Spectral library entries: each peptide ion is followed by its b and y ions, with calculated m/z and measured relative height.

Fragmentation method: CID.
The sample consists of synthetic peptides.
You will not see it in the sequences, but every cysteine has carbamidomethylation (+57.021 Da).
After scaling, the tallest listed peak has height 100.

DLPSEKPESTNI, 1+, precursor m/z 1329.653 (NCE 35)
[1214.626, 100] = y11
[1101.542, 87] = y10
[660.320, 35] = y6
[1084.516, 23] = b10
[788.415, 21] = y7
[1198.559, 17] = b11
[896.436, 8] = b8
[917.457, 8] = y8
[1004.490, 7] = y9
[542.246, 4] = b5
[983.468, 4] = b9
[670.341, 3] = b6
[767.393, 2] = b7

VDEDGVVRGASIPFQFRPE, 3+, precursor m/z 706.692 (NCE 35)
[920.462, 100] = y7
[460.735, 71] = y7^2
[1198.606, 37] = b12
[937.481, 34] = b17^2
[676.341, 17] = y5
[952.487, 17] = y17^2
[599.807, 16] = b12^2
[752.407, 13] = y13^2
[548.283, 12] = y4
[887.965, 12] = y16^2
[830.452, 10] = y15^2
[823.410, 9] = y6
[245.113, 8] = y2
[517.277, 8] = y8^2
[543.265, 6] = b11^2
[1085.522, 6] = b11
[624.822, 5] = y11^2
[401.214, 4] = y3
[648.333, 4] = b13^2
[859.431, 4] = b16^2
[986.008, 4] = b18^2
[499.749, 3] = b10^2
[615.262, 3] = b6
[785.897, 3] = b15^2
[870.432, 3] = b8
[998.490, 3] = b10
[1010.000, 3] = y18^2
[1120.579, 3] = y9
[459.172, 2] = b4
[801.941, 2] = y14^2
[927.453, 2] = b9
[1033.547, 2] = y8
[338.674, 1] = y5^2
[596.311, 1] = y10^2

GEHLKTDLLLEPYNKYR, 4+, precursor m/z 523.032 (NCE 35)
[420.722, 100] = y6^2
[589.333, 70] = y14^3
[635.019, 70] = y15^3
[598.327, 66] = y9^2
[541.785, 61] = y8^2
[654.869, 59] = y10^2
[625.343, 44] = b11^2
[580.320, 37] = y4
[504.280, 34] = b9^2
[551.638, 34] = y13^3
[466.277, 27] = y3
[391.196, 24] = b7^2
[840.436, 23] = y6
[508.940, 19] = y12^3
[560.822, 19] = b10^2
[673.869, 19] = b12^2
[485.243, 17] = y7^2
[762.906, 17] = y12^2
[437.214, 16] = b4
[447.738, 14] = b8^2
[712.383, 14] = y11^2
[336.522, 11] = b9^3
[338.182, 11] = y2
[565.309, 11] = b5
[324.130, 10] = b3
[449.582, 9] = b12^3
[399.221, 7] = y9^3
[743.383, 7] = y5
[781.384, 7] = b7
[475.258, 6] = y11^3
[666.357, 6] = b6
[894.468, 6] = b8
[175.119, 4] = y1
[187.071, 4] = b2
[233.642, 4] = y3^2
[333.682, 4] = b6^2
[584.649, 4] = b15^3
[826.954, 4] = y13^2
[1007.552, 4] = b9
[222.790, 3] = b6^3
[261.133, 3] = b7^3
[283.158, 3] = b5^2
[290.664, 3] = y4^2
[361.526, 3] = y8^3
[372.195, 3] = y5^2
[374.217, 3] = b10^3
[417.231, 3] = b11^3
[755.401, 3] = b13^2
[876.470, 3] = b15^2
[883.496, 3] = y14^2
[969.479, 3] = y7

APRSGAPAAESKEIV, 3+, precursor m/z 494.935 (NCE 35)
[683.360, 100] = b14^2
[626.818, 33] = b13^2
[390.212, 23] = b9^2
[454.733, 18] = b10^2
[354.693, 14] = b8^2
[472.258, 11] = y9^2
[575.340, 10] = y5
[704.383, 10] = y6
[540.289, 7] = b6
[388.213, 6] = y7^2
[775.420, 6] = y7
[319.174, 5] = b7^2
[708.379, 5] = b8
[562.296, 3] = b12^2
[231.170, 2] = y2
[488.308, 2] = y4
[779.416, 2] = b9
[846.457, 1] = y8

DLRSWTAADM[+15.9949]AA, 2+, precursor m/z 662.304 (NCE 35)
[617.780, 100] = b11^2
[582.261, 90] = b10^2
[901.453, 66] = b8
[830.416, 54] = b7
[759.378, 43] = b6
[423.154, 29] = y4
[565.229, 28] = y6
[494.192, 22] = y5
[385.219, 19] = b3
[604.790, 18] = y11^2
[1016.480, 18] = b9
[939.388, 16] = y9
[1163.515, 13] = b10
[308.127, 8] = y3
[472.251, 8] = b4
[548.248, 7] = y10^2
[852.356, 7] = y8
[508.743, 4] = b9^2
[1095.489, 3] = y10
[451.230, 1] = b8^2

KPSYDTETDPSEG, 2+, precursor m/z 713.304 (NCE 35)
[1037.442, 100] = b9
[675.788, 98] = b12^2
[389.167, 59] = y4
[922.415, 21] = b8
[1221.527, 14] = b11
[504.194, 10] = y5
[821.368, 10] = b7
[605.241, 7] = y6
[611.267, 7] = b11^2
[567.751, 5] = b10^2
[591.277, 4] = b5
[692.325, 4] = b6
[734.284, 4] = y7
[1134.495, 4] = b10
[476.250, 3] = b4
[835.332, 3] = y8
[292.114, 2] = y3
[411.187, 2] = b7^2
[519.225, 2] = b9^2
[950.359, 2] = y9
[313.187, 1] = b3
[1200.454, 1] = y11

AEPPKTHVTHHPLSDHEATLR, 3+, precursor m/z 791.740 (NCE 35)
[1138.585, 100] = y10
[726.389, 67] = y6
[1087.067, 67] = y19^2
[569.796, 56] = y10^2
[1038.540, 44] = y18^2
[618.318, 33] = b11^2
[638.326, 33] = y11^2
[925.966, 33] = y16^2
[824.416, 22] = b15^2
[875.443, 22] = y15^2
[460.288, 11] = y4
[757.379, 11] = y13^2
[761.394, 11] = b7
[928.448, 11] = y8
[1098.569, 11] = b10

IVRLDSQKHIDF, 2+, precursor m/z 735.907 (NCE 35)
[595.854, 100] = b10^2
[653.367, 98] = b11^2
[940.557, 53] = b8
[597.372, 31] = b5
[531.256, 21] = y4
[874.442, 13] = y7
[812.462, 10] = b7
[539.312, 5] = b9^2
[659.351, 5] = y5
[1077.616, 4] = b9
[629.831, 3] = y10^2
[684.404, 3] = b6
[369.261, 2] = b3
[482.345, 2] = b4
[679.365, 2] = y11^2
[1102.553, 2] = y9